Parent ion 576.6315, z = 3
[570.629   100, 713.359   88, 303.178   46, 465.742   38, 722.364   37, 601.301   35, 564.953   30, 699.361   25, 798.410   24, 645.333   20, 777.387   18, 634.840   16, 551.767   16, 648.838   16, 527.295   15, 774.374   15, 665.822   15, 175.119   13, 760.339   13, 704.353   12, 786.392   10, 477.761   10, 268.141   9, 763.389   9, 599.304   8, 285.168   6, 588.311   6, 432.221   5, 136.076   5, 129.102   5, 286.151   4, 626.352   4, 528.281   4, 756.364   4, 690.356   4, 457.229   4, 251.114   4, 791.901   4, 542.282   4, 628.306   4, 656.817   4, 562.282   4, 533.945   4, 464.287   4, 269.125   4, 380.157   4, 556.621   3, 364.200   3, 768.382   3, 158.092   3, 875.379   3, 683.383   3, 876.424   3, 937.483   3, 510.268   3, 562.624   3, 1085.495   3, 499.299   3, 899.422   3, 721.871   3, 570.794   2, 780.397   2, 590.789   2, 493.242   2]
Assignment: QRLEVGDREGGVEQR [99%]
Mods: none; Precursor neutral mass: 1726.873 Da; Residues the ladder does not order: none
Marked peaks: 570.629 = precursor-H2O(3+); 713.359 = b(13)(2+); 303.178 = y(2); 465.742 = y(8)(2+); 722.364 = y(13)(2+); 601.301 = y(11)(2+); 798.410 = b(7); 645.333 = y(6); 777.387 = b(14)(2+); 551.767 = y(10)(2+); 648.838 = b(12)(2+); 527.295 = b(4); 774.374 = y(7); 665.822 = y(12)(2+); 175.119 = y(1); 704.353 = b(13)-H2O(2+); 477.761 = b(8)(2+); 268.141 = b(2)-NH3; 599.304 = b(11)(2+); 285.168 = b(2); 588.311 = y(5); 432.221 = y(3); 286.151 = y(2)-NH3; 756.364 = y(7)-H2O; 457.229 = y(8)-NH3(2+); 791.901 = y(14)-NH3(2+); 542.282 = b(9)(2+); 628.306 = y(6)-NH3; 656.817 = y(12)-H2O(2+); 562.282 = b(10)-NH3(2+); 533.945 = y(14)(3+); 768.382 = b(14)-H2O(2+); 158.092 = y(1)-NH3; 683.383 = b(6); 937.483 = b(8)-NH3; 510.268 = b(4)-NH3; 1085.495 = y(10)-NH3; 499.299 = a(4); 570.794 = b(10)(2+); 780.397 = b(7)-H2O; 590.789 = b(11)-NH3(2+)

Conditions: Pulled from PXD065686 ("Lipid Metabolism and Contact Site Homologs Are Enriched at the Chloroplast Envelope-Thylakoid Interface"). Sample from Lathyrus oleraceus. Sample conditions: material: chloroplast membrane fraction; extract: sucrose gradient membrane fraction, in-gel tryptic digest. The protein sample was treated with trypsin for digestion. The experiment used Orbitrap Eclipse as its mass spectrometer.